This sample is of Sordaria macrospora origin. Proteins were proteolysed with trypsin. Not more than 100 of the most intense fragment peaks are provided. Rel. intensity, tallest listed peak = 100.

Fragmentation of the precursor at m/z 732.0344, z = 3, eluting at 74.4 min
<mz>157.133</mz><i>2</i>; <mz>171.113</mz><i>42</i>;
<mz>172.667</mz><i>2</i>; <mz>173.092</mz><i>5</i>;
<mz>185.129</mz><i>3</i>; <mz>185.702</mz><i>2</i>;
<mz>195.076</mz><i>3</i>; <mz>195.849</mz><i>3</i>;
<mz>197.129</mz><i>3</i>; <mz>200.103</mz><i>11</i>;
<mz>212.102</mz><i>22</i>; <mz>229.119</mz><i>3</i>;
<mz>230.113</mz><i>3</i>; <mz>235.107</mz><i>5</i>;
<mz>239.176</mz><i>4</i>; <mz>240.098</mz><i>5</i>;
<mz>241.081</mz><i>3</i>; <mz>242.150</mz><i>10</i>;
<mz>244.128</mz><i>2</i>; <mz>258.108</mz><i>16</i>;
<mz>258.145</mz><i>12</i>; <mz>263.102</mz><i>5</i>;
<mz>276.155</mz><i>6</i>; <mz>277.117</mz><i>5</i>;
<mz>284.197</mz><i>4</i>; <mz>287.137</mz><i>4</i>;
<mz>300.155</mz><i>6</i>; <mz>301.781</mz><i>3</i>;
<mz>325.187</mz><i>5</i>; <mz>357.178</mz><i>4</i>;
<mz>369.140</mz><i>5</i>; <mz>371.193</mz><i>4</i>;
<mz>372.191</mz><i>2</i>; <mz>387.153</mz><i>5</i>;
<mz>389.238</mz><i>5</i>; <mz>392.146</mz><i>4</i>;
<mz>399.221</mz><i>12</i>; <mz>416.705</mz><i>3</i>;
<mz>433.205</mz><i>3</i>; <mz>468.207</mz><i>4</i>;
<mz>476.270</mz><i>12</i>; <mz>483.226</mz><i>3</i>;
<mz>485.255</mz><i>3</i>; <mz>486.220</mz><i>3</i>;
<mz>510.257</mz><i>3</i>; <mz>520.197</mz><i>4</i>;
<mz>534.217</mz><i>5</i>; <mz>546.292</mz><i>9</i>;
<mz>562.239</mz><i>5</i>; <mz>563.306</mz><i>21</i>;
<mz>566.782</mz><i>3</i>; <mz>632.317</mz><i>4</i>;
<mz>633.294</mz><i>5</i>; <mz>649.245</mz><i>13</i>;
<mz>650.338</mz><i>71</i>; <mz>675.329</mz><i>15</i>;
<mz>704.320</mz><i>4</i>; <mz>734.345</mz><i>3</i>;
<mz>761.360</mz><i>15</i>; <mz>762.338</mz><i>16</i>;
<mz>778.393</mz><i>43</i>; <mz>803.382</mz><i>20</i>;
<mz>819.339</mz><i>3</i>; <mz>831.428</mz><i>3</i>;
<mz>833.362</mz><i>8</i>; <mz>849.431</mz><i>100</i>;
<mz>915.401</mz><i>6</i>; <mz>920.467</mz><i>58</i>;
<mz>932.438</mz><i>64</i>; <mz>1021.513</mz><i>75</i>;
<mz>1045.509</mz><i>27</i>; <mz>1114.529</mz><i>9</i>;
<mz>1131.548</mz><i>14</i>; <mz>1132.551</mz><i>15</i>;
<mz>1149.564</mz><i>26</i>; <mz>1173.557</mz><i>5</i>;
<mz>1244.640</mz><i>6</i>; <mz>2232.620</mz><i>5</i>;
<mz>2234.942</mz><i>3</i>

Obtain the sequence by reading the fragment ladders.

Precursor record: m/z 732.0344 | charge 3+ | neutral mass 2193.081 Da.

y series read C-terminus first; origin at water plus a proton (19.018):
y2 276.155: +257.137 = a gap that could be E + K, or R + T
y3 389.238: +113.083 = L/I
y4 476.270: +87.032 = S
y5 563.306: +87.036 = S
y6 650.338: +87.032 = S
y7 778.393: +128.055 = Q
y8 849.431: +71.038 = A
y9 920.467: +71.036 = A
y10 1021.513: +101.046 = T
y11 1149.564: +128.051 = Q
From: last y ion; to: whole peptide (MH+); difference: 1044.52 = an open gap

b-ion ladder, read starting at the N-terminus, from a single proton (1.007):
b2 171.113: +170.106 = a gap that could be A + V, or G + L/I
b3 284.197: +113.084 = L/I
b4 399.221: +115.024 = D
b5 546.292: +147.071 = F
b6 675.329: +129.037 = E
b7 803.382: +128.053 = Q
b8 932.438: +129.056 = E
b9 1045.509: +113.071 = L/I
b10 1173.557: +128.048 = Q

From these steps alone: {170.106}LDFEQELQTAAQSSSL{257.137}. Read L as L or I.

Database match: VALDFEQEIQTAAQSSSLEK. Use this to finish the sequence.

170.106: VA, 170.106 by calculation
257.137: EK, 257.138 by calculation
Whole peptide: calculated 2193.080 Da, measured 2193.081.

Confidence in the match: 0.99
Peak assignments:
y8 849.431
y10 1021.513
y6 650.338
b8 932.438
y9 920.467
y7 778.393
b2 171.113
b9 1045.509
y11 1149.564
int(QT-18) 212.102
y5 563.306
b7 803.382
int(EQ) 258.108
b6 675.329
y7-17 761.360
y11-17 1132.551
y11-18 1131.548
b4 399.221
y4 476.270
y2-18 258.145
int(AQ) 200.103
int(IQ) 242.150
b5 546.292
y12-18 1244.640
y2 276.155
b8-17 915.401
int(ALD) 300.155
int(TA) 173.092
int(EQE-18) 369.140
y3 389.238
int(FEQE) 534.217
int(FE) 277.117
int(DF-28) 235.107
int(EQ-18) 240.098
b10 1173.557
int(EQE) 387.153
int(DF) 263.102
int(DFE) 392.146
y6-18 632.317
int(AQS) 287.137
b3 284.197
int(QEI) 371.193
int(QT) 230.113
y8-17^2 416.705
int(LD) 229.119
y8-18 831.428
int(AL) 185.129
y11-17^2 566.782
int(TAA) 244.128
int(AL-28) 157.133